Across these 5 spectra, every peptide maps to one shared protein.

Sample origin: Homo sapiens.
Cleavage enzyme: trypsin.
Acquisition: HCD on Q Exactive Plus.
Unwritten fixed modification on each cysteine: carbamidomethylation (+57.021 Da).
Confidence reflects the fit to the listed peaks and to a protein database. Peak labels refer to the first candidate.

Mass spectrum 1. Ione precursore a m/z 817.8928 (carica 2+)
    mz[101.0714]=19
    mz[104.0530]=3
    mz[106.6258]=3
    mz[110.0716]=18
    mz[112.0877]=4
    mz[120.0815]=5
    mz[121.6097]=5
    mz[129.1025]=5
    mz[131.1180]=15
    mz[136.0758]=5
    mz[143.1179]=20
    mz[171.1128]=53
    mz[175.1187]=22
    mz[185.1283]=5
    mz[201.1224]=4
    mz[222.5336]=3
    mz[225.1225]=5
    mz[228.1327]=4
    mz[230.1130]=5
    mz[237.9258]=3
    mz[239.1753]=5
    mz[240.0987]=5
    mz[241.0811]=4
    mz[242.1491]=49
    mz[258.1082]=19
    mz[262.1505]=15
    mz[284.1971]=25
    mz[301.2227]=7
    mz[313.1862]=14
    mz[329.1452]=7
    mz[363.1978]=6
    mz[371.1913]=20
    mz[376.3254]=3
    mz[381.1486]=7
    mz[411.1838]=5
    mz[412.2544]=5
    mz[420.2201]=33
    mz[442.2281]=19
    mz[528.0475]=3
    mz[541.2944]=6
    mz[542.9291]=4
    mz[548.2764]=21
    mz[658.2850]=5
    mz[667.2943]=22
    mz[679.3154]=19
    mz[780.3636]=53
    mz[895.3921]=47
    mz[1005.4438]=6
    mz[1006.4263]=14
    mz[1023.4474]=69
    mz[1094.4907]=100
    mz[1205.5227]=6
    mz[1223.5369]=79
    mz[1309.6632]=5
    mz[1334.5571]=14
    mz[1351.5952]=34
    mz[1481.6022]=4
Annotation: 175.12 (y1), 262.15 (y2), 363.20 (y3), 420.22 (y4), 548.28 (y5), 679.32 (y6), 780.36 (y7), 895.39 (y8), 1023.45 (y9), 1094.49 (y10), 1223.54 (y11), 1351.60 (y12), 171.11 (b2), 284.20 (b3), 412.25 (b4), 541.29 (b5), 1005.44 (y9-H2O), 1006.43 (y9-NH3), 1205.52 (y11-H2O), 1334.56 (y12-NH3), 667.29 (y12-H2O++), 143.12 (a2), 185.13 (int(AL)), 230.11 (int(QE-CO)), 240.10 (int(QE-H2O)), 242.15 (int(LQ)), 258.11 (int(QE)), 313.19 (int(ALQ)), 329.15 (int(QEA)), 371.19 (int(LQE)), 442.23 (int(ALQE)), 101.07 (immonium Q), 104.05 (immonium M), 112.09 (immonium R-NH3)
ID: VALQEAQDTMQGTSR
Probability correct: 0.99

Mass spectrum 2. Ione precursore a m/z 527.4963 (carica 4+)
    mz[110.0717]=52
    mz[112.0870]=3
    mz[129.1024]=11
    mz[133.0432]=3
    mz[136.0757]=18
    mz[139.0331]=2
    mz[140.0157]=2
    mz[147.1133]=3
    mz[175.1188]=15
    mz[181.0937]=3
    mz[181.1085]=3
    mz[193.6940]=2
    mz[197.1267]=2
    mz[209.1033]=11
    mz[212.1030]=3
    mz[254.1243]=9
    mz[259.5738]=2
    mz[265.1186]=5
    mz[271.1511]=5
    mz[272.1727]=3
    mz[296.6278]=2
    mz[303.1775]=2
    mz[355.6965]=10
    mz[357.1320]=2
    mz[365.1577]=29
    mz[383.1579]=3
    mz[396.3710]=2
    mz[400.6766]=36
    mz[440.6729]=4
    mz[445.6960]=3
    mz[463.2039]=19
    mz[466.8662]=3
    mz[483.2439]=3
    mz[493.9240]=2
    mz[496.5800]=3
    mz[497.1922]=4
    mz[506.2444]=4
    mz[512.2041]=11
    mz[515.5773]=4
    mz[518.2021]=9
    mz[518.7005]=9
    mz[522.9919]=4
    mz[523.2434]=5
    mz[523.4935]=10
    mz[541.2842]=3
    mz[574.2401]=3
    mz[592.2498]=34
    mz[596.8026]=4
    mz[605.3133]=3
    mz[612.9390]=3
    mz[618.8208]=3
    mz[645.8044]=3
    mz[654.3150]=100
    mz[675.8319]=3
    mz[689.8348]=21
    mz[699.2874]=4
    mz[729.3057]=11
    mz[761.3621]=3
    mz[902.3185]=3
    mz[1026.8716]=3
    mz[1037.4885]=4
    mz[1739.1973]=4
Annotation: 175.12 (y1), 303.18 (y2), 463.20 (y3), 592.25 (y4), 296.63 (y4++), 729.31 (y5), 365.16 (y5++), 400.68 (y6++), 699.29 (y12++), 612.94 (y15+++), 271.15 (b2), 355.70 (b5++), 596.80 (b10++), 654.32 (b11++), 689.83 (b12++), 574.24 (y4-H2O), 254.12 (b2-NH3), 645.80 (b11-NH3++), 522.99 (p-H2O++++), 523.24 (p-NH3++++), 181.11 (int(AH-CO)), 209.10 (int(AH)), 110.07 (immonium H), 112.09 (immonium R-NH3), 133.04 (immonium C(cam)), 523.49 (p-NH3++++ iso1)
ID: NRPWRPAEGQDAHECQR
Probability correct: 0.99

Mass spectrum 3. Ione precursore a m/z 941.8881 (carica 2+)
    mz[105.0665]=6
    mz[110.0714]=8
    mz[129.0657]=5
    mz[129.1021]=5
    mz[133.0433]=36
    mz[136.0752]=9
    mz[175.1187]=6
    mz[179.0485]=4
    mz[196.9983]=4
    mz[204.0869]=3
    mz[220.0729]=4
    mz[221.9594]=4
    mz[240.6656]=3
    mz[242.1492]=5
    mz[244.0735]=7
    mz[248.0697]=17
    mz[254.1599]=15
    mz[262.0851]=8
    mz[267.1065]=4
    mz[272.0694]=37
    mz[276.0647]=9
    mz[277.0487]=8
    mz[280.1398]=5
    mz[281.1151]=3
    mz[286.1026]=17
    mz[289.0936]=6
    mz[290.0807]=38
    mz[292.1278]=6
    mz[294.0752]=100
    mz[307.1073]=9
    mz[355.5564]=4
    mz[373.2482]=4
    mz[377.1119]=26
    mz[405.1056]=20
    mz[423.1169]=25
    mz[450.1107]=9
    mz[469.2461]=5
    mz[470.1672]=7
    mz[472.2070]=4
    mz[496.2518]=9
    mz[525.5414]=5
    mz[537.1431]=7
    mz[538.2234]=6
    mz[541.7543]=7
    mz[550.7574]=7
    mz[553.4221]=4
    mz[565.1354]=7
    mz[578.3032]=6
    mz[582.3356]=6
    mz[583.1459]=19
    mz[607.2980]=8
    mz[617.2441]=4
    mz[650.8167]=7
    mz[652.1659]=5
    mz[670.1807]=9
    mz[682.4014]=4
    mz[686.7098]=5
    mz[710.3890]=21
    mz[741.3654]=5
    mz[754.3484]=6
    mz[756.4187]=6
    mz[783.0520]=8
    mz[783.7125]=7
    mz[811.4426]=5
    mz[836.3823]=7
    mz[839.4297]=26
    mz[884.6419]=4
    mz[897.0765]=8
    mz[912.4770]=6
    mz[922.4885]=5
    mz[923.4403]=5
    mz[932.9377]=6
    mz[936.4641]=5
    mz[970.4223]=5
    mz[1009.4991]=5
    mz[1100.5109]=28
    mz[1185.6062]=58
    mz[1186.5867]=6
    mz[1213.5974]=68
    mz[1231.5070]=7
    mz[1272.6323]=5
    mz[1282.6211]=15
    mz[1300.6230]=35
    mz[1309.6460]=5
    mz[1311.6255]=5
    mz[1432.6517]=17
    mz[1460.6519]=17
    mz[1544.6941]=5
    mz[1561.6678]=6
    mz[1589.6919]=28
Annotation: 294.08 (y2), 423.12 (y3), 583.15 (y4), 670.18 (y5), 254.16 (b2), 469.25 (b5), 582.34 (b6), 710.39 (b7), 839.43 (b8), 1100.51 (b10), 550.76 (b10++), 1213.60 (b11), 607.30 (b11++), 1300.62 (b12), 650.82 (b12++), 1460.65 (b13), 1589.69 (b14), 276.06 (y2-H2O), 405.11 (y3-H2O), 565.14 (y4-H2O), 652.17 (y5-H2O), 923.44 (b9-NH3), 541.75 (b10-H2O++), 1282.62 (b12-H2O), 811.44 (a8), 1185.61 (a11), 1272.63 (a12), 1432.65 (a13), 129.07 (int(GA)), 220.07 (int(SC-CO)), 242.15 (int(IQ)), 244.07 (int(TC-H2O)), 248.07 (int(SC)), 262.09 (int(TC)), 272.07 (int(CE-H2O)), 290.08 (int(CE)), 377.11 (int(SCE)), 450.11 (int(CEC)), 537.14 (int(SCEC)), 133.04 (immonium C(cam))
ID: RPGASIQETCISCECD
Probability correct: 0.99

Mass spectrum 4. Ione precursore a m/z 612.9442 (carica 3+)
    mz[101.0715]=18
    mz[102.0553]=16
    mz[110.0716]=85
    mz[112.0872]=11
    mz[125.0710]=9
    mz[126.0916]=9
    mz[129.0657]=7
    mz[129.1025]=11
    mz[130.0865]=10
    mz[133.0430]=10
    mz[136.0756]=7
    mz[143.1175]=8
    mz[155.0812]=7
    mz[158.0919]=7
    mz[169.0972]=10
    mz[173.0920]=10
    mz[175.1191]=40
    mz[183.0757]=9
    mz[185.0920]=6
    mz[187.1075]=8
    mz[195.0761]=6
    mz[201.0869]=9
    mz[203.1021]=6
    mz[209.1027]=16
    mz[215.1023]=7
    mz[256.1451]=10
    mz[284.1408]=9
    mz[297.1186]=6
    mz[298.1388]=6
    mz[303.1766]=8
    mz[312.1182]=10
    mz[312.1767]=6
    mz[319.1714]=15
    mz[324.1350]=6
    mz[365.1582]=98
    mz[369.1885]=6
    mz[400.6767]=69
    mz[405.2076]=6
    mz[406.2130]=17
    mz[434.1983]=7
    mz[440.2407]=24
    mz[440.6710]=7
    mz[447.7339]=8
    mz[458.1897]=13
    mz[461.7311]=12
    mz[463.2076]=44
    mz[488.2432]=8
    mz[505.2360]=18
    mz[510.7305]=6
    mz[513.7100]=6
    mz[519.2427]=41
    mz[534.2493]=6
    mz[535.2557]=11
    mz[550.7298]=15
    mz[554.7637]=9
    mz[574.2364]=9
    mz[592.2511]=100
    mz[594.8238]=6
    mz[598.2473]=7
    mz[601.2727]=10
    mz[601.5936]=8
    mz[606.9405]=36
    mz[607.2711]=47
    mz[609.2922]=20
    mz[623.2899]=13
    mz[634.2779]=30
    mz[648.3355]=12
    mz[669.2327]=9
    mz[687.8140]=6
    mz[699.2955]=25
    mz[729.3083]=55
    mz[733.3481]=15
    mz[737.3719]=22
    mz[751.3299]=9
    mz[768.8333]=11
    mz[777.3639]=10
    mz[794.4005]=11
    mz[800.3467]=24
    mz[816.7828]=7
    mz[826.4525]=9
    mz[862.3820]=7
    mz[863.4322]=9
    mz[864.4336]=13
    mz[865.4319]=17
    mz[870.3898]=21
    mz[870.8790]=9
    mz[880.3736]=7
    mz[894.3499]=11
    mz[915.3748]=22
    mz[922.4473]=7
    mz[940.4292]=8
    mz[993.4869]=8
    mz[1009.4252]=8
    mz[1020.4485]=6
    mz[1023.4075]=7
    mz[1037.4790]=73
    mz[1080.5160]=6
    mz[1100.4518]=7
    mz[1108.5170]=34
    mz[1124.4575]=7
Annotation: 175.12 (y1), 303.18 (y2), 463.21 (y3), 592.25 (y4), 729.31 (y5), 365.16 (y5++), 800.35 (y6), 400.68 (y6++), 915.37 (y7), 458.19 (y7++), 1100.45 (y9), 550.73 (y9++), 699.30 (y12++), 870.39 (y14++), 284.14 (b2), 440.24 (b3), 737.37 (b6), 369.19 (b6++), 794.40 (b7), 922.45 (b8), 461.73 (b8++), 1037.48 (b9), 519.24 (b9++), 1108.52 (b10), 554.76 (b10++), 623.29 (b11++), 687.81 (b12++), 158.09 (y1-NH3), 574.24 (y4-H2O), 513.71 (y8-NH3++), 768.83 (y13-NH3++), 777.36 (b7-NH3), 1020.45 (b9-NH3), 510.73 (b9-NH3++), 256.15 (a2), 1080.52 (a10), 606.94 (p-H2O+++), 607.27 (p-NH3+++), 169.10 (int(PA)), 173.09 (int(AE-CO)), 183.08 (int(AE-H2O)), 201.09 (int(AE)), 209.10 (int(AH)), 298.14 (int(PAE)), 598.25 (int(PAEGQD)), 101.07 (immonium Q), 102.06 (immonium E), 110.07 (immonium H), 112.09 (immonium R-NH3), 133.04 (immonium C(cam))
ID: PWRPAEGQDAHECQR
Probability correct: 0.99

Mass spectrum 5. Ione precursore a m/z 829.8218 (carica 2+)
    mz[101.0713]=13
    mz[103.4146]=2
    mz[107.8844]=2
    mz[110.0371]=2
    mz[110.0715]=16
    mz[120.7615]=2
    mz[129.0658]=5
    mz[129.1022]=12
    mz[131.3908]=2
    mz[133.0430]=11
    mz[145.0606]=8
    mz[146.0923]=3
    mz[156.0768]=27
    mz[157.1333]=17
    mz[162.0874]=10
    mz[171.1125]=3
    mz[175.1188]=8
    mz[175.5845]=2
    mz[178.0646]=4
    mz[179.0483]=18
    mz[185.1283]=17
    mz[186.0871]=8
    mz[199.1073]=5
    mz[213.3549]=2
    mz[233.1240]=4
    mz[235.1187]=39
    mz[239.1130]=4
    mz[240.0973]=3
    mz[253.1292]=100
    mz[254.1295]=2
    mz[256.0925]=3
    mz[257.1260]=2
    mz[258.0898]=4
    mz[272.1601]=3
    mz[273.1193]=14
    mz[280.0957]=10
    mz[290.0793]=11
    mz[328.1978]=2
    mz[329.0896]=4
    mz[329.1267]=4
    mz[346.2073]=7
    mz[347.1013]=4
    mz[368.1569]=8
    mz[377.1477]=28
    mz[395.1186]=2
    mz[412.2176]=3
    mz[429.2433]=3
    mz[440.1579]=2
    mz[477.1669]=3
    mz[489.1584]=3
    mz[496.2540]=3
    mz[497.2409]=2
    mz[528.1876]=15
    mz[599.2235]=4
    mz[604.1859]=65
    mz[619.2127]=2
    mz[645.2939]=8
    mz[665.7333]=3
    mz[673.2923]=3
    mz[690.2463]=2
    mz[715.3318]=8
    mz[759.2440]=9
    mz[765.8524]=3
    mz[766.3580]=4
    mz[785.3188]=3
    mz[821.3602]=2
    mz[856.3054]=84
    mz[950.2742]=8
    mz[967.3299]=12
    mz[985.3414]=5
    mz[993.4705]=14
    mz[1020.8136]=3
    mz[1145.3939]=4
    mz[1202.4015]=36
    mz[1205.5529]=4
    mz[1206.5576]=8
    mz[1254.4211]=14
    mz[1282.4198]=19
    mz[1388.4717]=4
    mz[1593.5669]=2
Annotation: 156.08 (y1), 253.13 (y2), 368.16 (y3), 528.19 (y4), 599.22 (y5), 856.31 (y7), 985.34 (y8), 1202.40 (y10), 665.73 (y11++), 185.13 (b2), 272.16 (b3), 235.12 (y2-H2O), 967.33 (y8-H2O), 496.25 (b6-H2O), 497.24 (b6-NH3), 785.32 (b8-H2O), 157.13 (a2), 145.06 (int(SG)), 186.09 (int(GQ)), 258.09 (int(PC)), 273.12 (int(SGQ)), 290.08 (int(CE)), 329.09 (int(GCE-H2O)), 329.13 (int(PCA)), 347.10 (int(GCE)), 489.16 (int(PCAC)), 604.19 (int(PCACD)), 101.07 (immonium Q), 110.07 (immonium H), 133.04 (immonium C(cam))
ID: LASGQGCEPCACDPH
Probability correct: 0.99

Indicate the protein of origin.
Laminin subunit beta-3 (LAMB3, Q13751).

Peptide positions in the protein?
NRPWRPAEGQDAHECQR (299-315), PWRPAEGQDAHECQR (301-315), RPGASIQETCISCECD (367-382), LASGQGCEPCACDPH (472-486), VALQEAQDTMQGTSR (992-1006).

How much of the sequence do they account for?
The covered part amounts to 63 of 1172 residues (5%).